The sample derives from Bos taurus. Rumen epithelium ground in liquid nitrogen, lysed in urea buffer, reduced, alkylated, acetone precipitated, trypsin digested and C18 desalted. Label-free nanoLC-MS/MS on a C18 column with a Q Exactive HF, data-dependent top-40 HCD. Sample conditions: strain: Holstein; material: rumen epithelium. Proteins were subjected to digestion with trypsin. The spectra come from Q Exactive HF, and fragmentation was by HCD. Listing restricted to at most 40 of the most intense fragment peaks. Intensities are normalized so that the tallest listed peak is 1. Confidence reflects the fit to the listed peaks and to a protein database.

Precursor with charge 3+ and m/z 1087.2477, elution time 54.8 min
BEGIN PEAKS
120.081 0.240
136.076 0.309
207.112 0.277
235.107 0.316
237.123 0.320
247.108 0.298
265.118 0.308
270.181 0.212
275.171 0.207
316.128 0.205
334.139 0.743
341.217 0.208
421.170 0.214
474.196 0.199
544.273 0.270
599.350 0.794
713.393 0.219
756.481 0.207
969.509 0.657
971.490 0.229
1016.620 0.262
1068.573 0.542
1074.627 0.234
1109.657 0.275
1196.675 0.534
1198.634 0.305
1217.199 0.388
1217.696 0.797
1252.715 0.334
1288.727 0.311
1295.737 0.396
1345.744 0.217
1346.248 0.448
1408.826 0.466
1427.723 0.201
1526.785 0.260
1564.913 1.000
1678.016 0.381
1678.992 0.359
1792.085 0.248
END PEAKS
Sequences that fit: {"YTSFADAASQADGLALIGVLVKVGQANPNLQK": 0.99}
Elemental formula: C145H235N39O46; Monoisotopic mass: 3258.7248 Da; Intensity explained: 79%; Backbone bonds with an ion: 16 of 31; Stretches of unproven order: Y1-T2, S3-A5, D6-A7, S9-Q10, A11-D12, G13-L16, G18-V19, G24-A26, P28-L30, Q31-K32
Peaks accounted for: [(120.081, "imm. F"), (136.076, "imm. Y"), (207.112, "internal SF-28"), (235.107, "internal SF"), (237.123, "a2"), (247.108, "b2-18"), (265.118, "b2"), (270.181, "internal IGV"), (275.171, "y2"), (334.139, "b3-18"), (421.170, "internal SFAD"), (599.350, "y5"), (713.393, "y6"), (969.509, "y9"), (1016.620, "y20(2+)"), (1068.573, "y10"), (1109.657, "y22(2+)"), (1196.675, "y11"), (1217.199, "y24(2+)"), (1217.696, "y24(2+) isotope"), (1252.715, "y25(2+)"), (1295.737, "y12"), (1345.744, "y27(2+)"), (1346.248, "y27(2+) isotope"), (1408.826, "y13"), (1427.723, "b29-18(2+)"), (1564.913, "y15"), (1678.016, "y16")]